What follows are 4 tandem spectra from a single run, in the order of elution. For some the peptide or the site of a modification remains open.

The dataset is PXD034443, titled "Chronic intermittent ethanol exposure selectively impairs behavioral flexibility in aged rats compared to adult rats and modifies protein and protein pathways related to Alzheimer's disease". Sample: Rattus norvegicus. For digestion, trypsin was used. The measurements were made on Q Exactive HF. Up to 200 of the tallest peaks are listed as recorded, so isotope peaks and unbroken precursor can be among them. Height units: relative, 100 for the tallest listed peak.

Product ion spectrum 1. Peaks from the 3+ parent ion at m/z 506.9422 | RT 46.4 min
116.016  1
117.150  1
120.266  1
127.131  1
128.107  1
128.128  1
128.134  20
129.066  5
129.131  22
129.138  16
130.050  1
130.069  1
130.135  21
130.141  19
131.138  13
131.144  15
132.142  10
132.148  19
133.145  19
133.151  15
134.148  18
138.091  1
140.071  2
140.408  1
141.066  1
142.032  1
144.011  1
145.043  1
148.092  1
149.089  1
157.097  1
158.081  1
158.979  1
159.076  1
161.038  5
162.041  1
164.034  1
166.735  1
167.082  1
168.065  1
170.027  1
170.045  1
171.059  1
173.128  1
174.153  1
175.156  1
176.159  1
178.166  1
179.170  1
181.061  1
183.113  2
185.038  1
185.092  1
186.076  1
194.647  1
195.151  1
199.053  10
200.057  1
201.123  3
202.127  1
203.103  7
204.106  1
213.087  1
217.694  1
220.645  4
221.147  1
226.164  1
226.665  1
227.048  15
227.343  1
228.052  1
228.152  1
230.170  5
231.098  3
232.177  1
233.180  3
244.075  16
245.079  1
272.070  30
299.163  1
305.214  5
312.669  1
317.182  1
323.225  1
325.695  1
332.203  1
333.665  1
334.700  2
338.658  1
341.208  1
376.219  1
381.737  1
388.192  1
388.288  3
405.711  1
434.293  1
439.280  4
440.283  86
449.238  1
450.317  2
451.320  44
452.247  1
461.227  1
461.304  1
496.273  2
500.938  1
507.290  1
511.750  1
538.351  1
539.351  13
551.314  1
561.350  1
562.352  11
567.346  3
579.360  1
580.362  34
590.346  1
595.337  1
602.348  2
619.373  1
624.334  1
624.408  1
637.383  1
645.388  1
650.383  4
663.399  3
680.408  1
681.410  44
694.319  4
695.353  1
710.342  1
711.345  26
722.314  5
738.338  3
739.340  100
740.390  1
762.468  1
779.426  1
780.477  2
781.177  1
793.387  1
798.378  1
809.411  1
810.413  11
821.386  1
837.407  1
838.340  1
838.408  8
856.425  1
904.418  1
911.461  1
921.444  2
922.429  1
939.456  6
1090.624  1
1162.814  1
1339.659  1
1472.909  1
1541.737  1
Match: [TMTpro]-C[Carbamidomethyl]Q[Ammonia-loss]YVTEK[TMTpro] (70%)
Matched peaks:
mz,ion
451.320,y1
226.164,y1(2+)
580.362,y2
681.410,y3
341.208,y3(2+)
780.477,y4
739.340,b3
838.408,b4
939.456,b5
434.293,y1-NH3
562.352,y2-H2O
663.399,y3-H2O
332.203,y3-H2O(2+)
762.468,y4-H2O
381.737,y4-H2O(2+)
722.314,b3-NH3
821.386,b4-NH3
921.444,b5-H2O
922.429,b5-NH3
711.345,a3
810.413,a4
911.461,a5
500.938,parent-H2O(3+)
173.128,internal VT-CO
183.113,internal VT-H2O
201.123,internal VT
203.103,internal TE-CO
213.087,internal TE-H2O
231.098,internal TE
305.214,whole tag
127.131,tag reporter
128.128,tag reporter
128.134,tag reporter
129.131,tag reporter
129.138,tag reporter
130.135,tag reporter
130.141,tag reporter
131.138,tag reporter
131.144,tag reporter
132.142,tag reporter
132.148,tag reporter
133.145,tag reporter
133.151,tag reporter
134.148,tag reporter
202.127,internal VT isotope
204.106,internal TE-CO isotope
226.665,y1(2+) isotope

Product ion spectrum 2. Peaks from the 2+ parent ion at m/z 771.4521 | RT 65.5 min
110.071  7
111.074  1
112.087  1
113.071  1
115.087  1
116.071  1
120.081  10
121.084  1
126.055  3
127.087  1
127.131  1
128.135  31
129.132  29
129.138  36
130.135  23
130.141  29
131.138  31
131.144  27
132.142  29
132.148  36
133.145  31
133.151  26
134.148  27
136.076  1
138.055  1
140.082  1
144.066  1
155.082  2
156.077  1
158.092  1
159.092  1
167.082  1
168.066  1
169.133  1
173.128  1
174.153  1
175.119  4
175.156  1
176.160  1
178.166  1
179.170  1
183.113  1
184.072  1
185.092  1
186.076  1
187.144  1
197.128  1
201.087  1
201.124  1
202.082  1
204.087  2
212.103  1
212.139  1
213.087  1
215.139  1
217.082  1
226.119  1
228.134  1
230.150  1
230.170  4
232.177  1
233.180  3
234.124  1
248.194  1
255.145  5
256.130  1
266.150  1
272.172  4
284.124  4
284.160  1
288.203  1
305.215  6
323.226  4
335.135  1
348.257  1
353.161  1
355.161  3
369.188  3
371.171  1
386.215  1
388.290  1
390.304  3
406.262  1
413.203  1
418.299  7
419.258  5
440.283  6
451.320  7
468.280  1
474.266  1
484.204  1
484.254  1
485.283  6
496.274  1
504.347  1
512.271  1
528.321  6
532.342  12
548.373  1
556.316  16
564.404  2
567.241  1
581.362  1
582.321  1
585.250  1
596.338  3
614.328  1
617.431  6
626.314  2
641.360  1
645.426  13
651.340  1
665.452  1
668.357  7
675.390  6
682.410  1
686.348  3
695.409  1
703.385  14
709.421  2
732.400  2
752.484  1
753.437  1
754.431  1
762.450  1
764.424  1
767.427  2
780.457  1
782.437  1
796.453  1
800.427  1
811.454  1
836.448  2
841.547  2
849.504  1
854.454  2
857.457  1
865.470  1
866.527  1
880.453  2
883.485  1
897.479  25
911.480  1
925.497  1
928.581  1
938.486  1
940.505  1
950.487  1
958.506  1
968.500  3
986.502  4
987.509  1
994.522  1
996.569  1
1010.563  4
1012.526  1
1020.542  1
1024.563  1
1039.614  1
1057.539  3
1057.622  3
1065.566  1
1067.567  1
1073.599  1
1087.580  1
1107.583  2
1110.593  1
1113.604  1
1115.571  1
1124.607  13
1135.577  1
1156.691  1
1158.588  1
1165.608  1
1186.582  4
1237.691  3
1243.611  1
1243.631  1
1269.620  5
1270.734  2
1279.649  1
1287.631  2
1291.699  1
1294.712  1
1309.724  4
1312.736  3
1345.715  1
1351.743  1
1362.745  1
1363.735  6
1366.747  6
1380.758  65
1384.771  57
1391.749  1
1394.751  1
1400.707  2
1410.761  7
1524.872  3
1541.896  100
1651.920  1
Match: [TMTpro]-LNIPVSQ[Deamidated]VNPR (98%)
Intensity explained: 61%
Cleavages seen: 10 of 10
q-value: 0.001
Order not shown by the fragments: none
Matched peaks:
mz,ion
175.119,y1
272.172,y2
386.215,y3
485.283,y4
614.328,y5
800.427,y7
897.479,y8
1010.563,y9
1124.607,y10
418.299,b1
532.342,b2
645.426,b3
841.547,b5
928.581,b6
1057.622,b7
1156.691,b8
1270.734,b9
158.092,y1-NH3
255.145,y2-NH3
369.188,y3-NH3
880.453,y8-NH3
1107.583,y10-NH3
1039.614,b7-H2O
390.304,a1
504.347,a2
617.431,a3
762.450,parent-H2O(2+)
1541.896,parent
266.150,internal PVS-H2O
284.160,internal PVS
413.203,internal PVSQ[Deamidated]
512.271,internal PVSQ[Deamidated]V
626.314,internal PVSQ[Deamidated]VN
112.087,Imm-R-NH3
305.215,whole tag
127.131,tag reporter
128.135,tag reporter
129.132,tag reporter
129.138,tag reporter
130.135,tag reporter
130.141,tag reporter
131.138,tag reporter
131.144,tag reporter
132.142,tag reporter
132.148,tag reporter
133.145,tag reporter
133.151,tag reporter
134.148,tag reporter

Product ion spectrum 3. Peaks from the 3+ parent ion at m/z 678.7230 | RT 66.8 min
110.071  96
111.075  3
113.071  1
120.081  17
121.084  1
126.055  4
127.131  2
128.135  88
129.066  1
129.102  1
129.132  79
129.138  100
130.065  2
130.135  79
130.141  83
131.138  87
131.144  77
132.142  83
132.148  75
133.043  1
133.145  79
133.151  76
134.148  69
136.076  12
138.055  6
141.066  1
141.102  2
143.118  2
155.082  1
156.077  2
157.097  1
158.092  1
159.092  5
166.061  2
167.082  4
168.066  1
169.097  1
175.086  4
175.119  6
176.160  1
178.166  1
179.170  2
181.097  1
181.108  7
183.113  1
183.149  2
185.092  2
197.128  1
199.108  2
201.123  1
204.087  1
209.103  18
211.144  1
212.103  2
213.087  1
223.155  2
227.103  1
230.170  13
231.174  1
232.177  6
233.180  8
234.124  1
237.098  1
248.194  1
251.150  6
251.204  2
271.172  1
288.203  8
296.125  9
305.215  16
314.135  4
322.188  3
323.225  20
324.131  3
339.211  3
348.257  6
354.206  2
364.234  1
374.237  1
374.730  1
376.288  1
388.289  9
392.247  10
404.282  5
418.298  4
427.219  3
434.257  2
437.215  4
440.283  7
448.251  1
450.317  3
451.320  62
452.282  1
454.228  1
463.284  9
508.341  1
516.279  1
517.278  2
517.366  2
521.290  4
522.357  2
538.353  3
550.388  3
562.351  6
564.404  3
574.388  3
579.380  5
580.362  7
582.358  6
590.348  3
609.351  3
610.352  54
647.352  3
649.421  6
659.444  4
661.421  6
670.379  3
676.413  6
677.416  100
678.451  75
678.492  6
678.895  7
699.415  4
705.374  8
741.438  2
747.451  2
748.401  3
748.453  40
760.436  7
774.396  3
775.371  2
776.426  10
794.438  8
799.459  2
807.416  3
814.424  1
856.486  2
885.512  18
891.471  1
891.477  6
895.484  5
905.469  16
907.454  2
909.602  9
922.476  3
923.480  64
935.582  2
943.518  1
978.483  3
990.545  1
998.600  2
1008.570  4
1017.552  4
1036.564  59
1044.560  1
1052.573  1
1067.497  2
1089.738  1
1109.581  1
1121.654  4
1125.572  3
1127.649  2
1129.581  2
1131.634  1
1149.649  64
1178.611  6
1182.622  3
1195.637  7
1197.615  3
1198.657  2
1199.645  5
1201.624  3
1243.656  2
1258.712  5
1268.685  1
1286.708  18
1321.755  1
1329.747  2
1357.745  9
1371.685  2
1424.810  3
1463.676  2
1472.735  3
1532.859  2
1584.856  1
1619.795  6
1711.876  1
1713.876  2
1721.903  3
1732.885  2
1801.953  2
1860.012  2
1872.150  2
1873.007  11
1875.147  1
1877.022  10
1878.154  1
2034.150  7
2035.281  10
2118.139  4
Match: [TMTpro]-SAFPSELLHAPEK[TMTpro] (99%)
Intensity explained: 73%
Cleavages seen: 11 of 12
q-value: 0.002
Protein match: Epoxide hydrolase 1 (Ephx1, P07687)
Taxon: Rattus norvegicus
Cleavage: one end was not made by the enzyme
Order not shown by the fragments: P4-S5
Matched peaks:
mz,ion
451.320,y1
580.362,y2
339.211,y3(2+)
748.453,y4
374.730,y4(2+)
885.512,y5
998.600,y6
1424.810,y10
392.247,b1
463.284,b2
610.352,b3
794.438,b5
923.480,b6
1036.564,b7
1149.649,b8
1286.708,b9
1357.745,b10
562.351,y2-H2O
434.257,y5-H2O(2+)
776.426,b5-H2O
905.469,b6-H2O
1131.634,b8-H2O
1268.685,b9-H2O
582.358,a3
895.484,a6
1008.570,a7
1121.654,a8
1258.712,a9
1329.747,a10
2034.150,parent
141.102,internal AP-CO
157.097,internal PS-CO
167.082,internal PS-H2O
169.097,internal AP
181.108,internal HA-CO
185.092,internal PS
199.108,internal PE-CO
209.103,internal HA
223.155,internal LH-CO
227.103,internal PE
251.150,internal LH
296.125,internal PSE-H2O
314.135,internal PSE
322.188,internal LHA
364.234,internal LLH
427.219,internal PSEL
110.071,Imm-H
120.081,Imm-F
305.215,whole tag
127.131,tag reporter
128.135,tag reporter
129.132,tag reporter
129.138,tag reporter
130.135,tag reporter
130.141,tag reporter
131.138,tag reporter
131.144,tag reporter
132.142,tag reporter
132.148,tag reporter
133.145,tag reporter
133.151,tag reporter
134.148,tag reporter
111.075,Imm-H isotope
121.084,Imm-F isotope

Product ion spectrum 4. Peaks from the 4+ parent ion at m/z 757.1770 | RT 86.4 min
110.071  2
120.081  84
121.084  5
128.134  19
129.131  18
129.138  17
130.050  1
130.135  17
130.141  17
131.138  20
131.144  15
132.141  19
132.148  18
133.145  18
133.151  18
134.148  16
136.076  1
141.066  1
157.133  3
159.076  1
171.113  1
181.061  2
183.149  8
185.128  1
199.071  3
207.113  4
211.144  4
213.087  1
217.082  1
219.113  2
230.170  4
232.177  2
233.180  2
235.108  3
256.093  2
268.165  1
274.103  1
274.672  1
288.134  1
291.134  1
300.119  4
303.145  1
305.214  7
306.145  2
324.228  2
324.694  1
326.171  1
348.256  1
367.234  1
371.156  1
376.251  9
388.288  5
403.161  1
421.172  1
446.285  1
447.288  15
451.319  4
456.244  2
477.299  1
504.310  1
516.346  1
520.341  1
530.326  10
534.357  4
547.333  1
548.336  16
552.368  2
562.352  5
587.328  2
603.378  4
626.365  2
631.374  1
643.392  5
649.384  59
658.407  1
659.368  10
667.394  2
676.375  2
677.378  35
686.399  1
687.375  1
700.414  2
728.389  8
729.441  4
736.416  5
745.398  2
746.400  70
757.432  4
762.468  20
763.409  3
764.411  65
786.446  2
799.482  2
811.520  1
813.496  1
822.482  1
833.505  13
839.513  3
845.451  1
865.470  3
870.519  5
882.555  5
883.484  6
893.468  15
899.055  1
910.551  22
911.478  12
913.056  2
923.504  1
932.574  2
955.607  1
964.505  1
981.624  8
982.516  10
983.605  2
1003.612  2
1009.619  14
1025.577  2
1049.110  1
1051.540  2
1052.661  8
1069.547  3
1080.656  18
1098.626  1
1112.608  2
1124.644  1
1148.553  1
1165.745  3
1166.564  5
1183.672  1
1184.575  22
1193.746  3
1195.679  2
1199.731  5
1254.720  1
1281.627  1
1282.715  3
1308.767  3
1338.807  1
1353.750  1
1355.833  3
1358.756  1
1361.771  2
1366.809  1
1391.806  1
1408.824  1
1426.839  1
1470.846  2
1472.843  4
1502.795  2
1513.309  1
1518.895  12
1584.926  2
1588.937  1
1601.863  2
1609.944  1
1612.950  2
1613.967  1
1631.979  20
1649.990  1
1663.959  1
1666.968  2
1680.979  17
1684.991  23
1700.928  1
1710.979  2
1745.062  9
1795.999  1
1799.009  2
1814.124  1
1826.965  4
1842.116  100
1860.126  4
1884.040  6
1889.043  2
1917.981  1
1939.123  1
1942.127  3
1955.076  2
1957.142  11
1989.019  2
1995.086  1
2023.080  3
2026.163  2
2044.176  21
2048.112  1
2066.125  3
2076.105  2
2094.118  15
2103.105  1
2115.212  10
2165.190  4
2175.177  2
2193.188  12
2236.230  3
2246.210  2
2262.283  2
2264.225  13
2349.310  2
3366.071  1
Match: [TMTpro]-AATESFASDPILYRPVAVALD[Dehydrated]TK[TMTpro] (80%); or [TMTpro]-AATESFASDPILYRPVAVALDT[Dehydrated]K[TMTpro] (10%)
Matched peaks under the best match:
mz,ion
451.319,y1
552.368,y2
649.384,y3
762.468,y4
833.505,y5
932.574,y6
1003.612,y7
1199.731,y9
1355.833,y10
1518.895,y11
1631.979,y12
1745.062,y13
1842.116,y14
1957.142,y15
2044.176,y16
2115.212,y17
2262.283,y18
2349.310,y19
376.251,b1
447.288,b2
548.336,b3
677.378,b4
764.411,b5
911.478,b6
982.516,b7
1069.547,b8
1184.575,b9
1281.627,b10
1826.965,b14
2023.080,b16
2094.118,b17
2193.188,b18
2264.225,b19
534.357,y2-H2O
631.374,y3-H2O
1338.807,y10-NH3
913.056,y14-NH3(2+)
1939.123,y15-H2O
2026.163,y16-H2O
1049.110,y17-H2O(2+)
530.326,b3-H2O
659.368,b4-H2O
746.400,b5-H2O
893.468,b6-H2O
964.505,b7-H2O
1051.540,b8-H2O
1166.564,b9-H2O
2076.105,b17-H2O
2175.177,b18-H2O
2246.210,b19-H2O
348.256,a1
520.341,a3
736.416,a5
883.484,a6
1995.086,a16
2066.125,a17
2165.190,a18
2236.230,a19
141.066,internal AS-H2O
157.133,internal AL-CO
159.076,internal AS
171.113,internal VA
181.061,internal D[Dehydrated]T-H2O
183.149,internal PI-CO
185.128,internal AL
199.071,internal D[Dehydrated]T
207.113,internal SF-CO
211.144,internal PI
213.087,internal DP
217.082,internal ES
219.113,internal FA
235.108,internal SF
256.093,internal ASD-H2O
268.165,internal PVA
274.103,internal ASD
288.134,internal SFA-H2O
300.119,internal SDP
306.145,internal SFA
324.228,internal PIL
326.171,internal DPI
367.234,internal PVAV
371.156,internal ASDP
421.172,internal FASD
643.392,internal PILYR
120.081,Imm-F
136.076,Imm-Y
305.214,whole tag
128.134,tag reporter
129.131,tag reporter
129.138,tag reporter
130.135,tag reporter
130.141,tag reporter
131.138,tag reporter
131.144,tag reporter
132.141,tag reporter
132.148,tag reporter
133.145,tag reporter
133.151,tag reporter
134.148,tag reporter
121.084,Imm-F isotope